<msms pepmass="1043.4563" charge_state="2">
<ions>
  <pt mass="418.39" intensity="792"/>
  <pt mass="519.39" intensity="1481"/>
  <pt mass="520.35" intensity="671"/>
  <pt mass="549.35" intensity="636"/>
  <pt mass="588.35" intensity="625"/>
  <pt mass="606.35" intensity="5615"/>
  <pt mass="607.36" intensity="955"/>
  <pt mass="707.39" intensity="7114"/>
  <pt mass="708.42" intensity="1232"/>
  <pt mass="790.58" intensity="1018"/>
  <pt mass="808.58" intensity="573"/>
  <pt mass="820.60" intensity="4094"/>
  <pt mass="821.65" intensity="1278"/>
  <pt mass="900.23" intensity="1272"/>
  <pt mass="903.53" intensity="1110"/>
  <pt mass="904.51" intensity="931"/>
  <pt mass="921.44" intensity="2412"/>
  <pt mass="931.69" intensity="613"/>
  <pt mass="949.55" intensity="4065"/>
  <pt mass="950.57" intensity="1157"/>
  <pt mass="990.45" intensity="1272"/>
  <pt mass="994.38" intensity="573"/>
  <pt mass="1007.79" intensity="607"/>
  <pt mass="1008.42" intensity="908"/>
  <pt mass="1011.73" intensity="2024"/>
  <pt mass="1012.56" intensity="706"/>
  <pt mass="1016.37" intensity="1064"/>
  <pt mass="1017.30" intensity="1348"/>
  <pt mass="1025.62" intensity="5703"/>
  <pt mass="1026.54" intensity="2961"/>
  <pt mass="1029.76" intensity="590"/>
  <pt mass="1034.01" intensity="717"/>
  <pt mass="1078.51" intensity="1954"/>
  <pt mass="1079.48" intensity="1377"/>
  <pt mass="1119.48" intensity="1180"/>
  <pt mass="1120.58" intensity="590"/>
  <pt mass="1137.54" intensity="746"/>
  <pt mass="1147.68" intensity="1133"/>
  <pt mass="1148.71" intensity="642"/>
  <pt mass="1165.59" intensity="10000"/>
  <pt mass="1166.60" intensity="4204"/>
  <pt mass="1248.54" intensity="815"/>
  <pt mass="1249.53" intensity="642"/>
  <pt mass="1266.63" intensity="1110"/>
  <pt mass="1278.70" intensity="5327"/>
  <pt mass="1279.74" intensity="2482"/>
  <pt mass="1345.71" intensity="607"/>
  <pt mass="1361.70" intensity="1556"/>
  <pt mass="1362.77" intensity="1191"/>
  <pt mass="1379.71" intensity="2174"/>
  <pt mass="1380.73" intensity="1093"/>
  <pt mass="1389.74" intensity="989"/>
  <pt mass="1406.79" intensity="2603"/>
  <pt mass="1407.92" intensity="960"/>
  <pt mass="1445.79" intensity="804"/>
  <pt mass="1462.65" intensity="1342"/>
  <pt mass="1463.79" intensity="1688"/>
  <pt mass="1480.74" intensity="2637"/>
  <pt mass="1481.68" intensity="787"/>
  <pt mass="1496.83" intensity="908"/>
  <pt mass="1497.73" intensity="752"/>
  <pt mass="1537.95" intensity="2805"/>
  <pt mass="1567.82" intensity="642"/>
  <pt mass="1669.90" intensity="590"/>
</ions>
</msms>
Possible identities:
1. ASENM(ox)MQLSEELTSTENR (0.95)
Elemental formula: C81H136N24O36S2
Theoretical neutral mass: 2084.8990 Da
Precursor error: -0.5 ppm
Explained intensity: 77%
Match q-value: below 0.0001
Neutral mass: 2084.898 Da
Stretches of unproven order: A1-E3, N4-M5, E16-R18
Interpreted peaks: y10 1165.59, y6 707.39, y5 606.35, y11 1278.70, y10 isotope 1166.60, y7 820.60, y8 949.55, y13 1537.95, b13 1480.74, y12 1406.79, y11 isotope 1279.74, b8 921.44, b12 1379.71, y9 1078.51, b12-H2O 1361.70, y4 519.39, y9 isotope 1079.48, b13-H2O 1462.65, y7 isotope 821.65, y15(2+) 900.23, b9-H2O 990.45, y6 isotope 708.42, b12-H2O isotope 1362.77, b10-H2O 1119.48, y8 isotope 950.57, y10-H2O 1147.68, b8-H2O 903.53, b11 1266.63, b12 isotope 1380.73, y12-NH3 1389.74, y12 isotope 1407.92, y5 isotope 607.36, b9 1008.42, b11-H2O 1248.54, y3 418.39, b13 isotope 1481.68, b10 1137.54, y4 isotope 520.35, y10-H2O isotope 1148.71, b14 1567.82, b5 549.35, y5-H2O 588.35

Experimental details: Species in the dataset: Bathymodiolus thermophilus and Bathymodiolus azoricus. Experimental condition: material: gill tissue. Protein digestion was performed with trypsin. Fragment tolerance: 0.5 m/z.